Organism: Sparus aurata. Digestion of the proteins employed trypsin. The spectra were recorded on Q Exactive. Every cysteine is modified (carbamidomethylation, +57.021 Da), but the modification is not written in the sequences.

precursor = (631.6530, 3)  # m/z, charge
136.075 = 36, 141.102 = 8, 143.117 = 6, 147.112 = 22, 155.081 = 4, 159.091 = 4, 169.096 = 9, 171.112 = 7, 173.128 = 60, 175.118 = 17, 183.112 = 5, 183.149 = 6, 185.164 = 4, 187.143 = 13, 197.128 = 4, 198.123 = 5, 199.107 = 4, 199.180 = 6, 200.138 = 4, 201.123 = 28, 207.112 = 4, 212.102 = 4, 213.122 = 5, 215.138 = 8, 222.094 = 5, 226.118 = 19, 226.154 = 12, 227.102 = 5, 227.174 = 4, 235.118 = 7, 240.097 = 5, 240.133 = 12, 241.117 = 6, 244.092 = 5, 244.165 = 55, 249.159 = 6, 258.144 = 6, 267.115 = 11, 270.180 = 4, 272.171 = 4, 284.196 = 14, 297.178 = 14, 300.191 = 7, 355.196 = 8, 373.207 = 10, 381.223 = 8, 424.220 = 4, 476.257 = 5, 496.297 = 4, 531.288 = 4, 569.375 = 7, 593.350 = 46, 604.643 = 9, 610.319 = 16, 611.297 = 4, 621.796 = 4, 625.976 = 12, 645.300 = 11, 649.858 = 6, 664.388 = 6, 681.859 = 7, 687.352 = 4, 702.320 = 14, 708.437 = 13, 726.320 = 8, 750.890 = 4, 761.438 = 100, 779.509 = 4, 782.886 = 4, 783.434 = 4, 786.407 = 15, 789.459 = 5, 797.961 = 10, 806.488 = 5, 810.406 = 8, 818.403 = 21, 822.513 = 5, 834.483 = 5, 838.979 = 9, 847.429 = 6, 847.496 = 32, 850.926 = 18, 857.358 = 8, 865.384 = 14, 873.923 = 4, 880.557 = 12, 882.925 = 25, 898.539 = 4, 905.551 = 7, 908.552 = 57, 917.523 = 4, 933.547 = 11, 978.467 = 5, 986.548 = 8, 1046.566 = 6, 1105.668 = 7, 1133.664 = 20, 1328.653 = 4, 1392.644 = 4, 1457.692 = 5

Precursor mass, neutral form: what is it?
Multiplying (m/z − 1.00728) by 3 gives a neutral mass of 1891.937 Da.

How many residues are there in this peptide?
Residue count: 16.

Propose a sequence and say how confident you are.
#1 KEASDLLRSELMM(+15.99)EPK | highly likely, 85%
#2 KEASDLLRSELM(+15.99)MEPK | less likely, 15%
Too few site-determining ions to place the modification firmly.

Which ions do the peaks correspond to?
147.112,y1
226.154,y2-H2O
240.133,b2-H2O
241.117,b2-NH3
244.165,y2
258.144,b2
355.196,y3-H2O
373.207,y3
610.319,prec-CH4SO+++
625.976,prec-NH3+++
649.858,y11-CH4SO++
681.859,y11++
687.352,b12++
750.890,y13-CH4SO++
782.886,y13++
786.407,y14-CH4SO++
818.403,y14++
850.926,y15-CH4SO++
873.923,b15++
882.925,y15++
Likely co-fragmented peptide: SIVIRPLEPQPAPHLAR (3+), giving y1 175.118, b2 201.123, b3 300.191, y4 496.297, b5 569.375, y5 593.350, y6 664.388, y7 761.438, b7 779.509, b8 908.552, y9 986.548, b10 1133.664